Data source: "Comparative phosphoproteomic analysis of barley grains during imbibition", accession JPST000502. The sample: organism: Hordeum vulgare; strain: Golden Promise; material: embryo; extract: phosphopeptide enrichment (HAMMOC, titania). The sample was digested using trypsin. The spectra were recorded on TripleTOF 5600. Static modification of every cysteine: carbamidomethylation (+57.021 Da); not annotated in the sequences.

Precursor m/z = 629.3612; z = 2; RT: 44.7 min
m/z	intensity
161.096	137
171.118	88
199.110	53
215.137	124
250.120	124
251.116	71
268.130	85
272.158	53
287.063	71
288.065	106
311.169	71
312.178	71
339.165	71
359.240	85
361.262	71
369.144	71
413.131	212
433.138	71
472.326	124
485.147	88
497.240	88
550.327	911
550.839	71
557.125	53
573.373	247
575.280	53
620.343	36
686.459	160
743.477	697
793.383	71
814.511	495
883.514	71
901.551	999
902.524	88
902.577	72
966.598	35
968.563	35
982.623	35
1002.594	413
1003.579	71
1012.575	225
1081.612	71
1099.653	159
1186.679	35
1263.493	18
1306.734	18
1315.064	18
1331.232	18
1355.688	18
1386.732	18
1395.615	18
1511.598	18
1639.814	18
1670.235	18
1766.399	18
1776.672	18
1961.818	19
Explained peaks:
y3+ +AIR: 359.240
y4+ +L: 472.326
y5+ +T: 573.373
y6+ +L: 686.459
y7+ +G: 743.477
y8+ +A: 814.511
y9+ +S: 901.551
y10+ +T: 1002.594
y11+ +P: 1099.653
y11++: 550.327
y12+ +S: 1186.679
b4-H2O+: 339.165
b6-H2O+: 497.240
internal GLT: 272.158
Putative IDs: {"ASPTSAGLTLAIR": "99%"}
PTMs: none | Formula: C54H96N16O18 | Calculated monoisotopic mass: 1256.7089 Da | Error: -0.8 ppm | Bond coverage: 10 of 12 | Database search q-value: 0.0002 | Precursor neutral mass: 1256.708 Da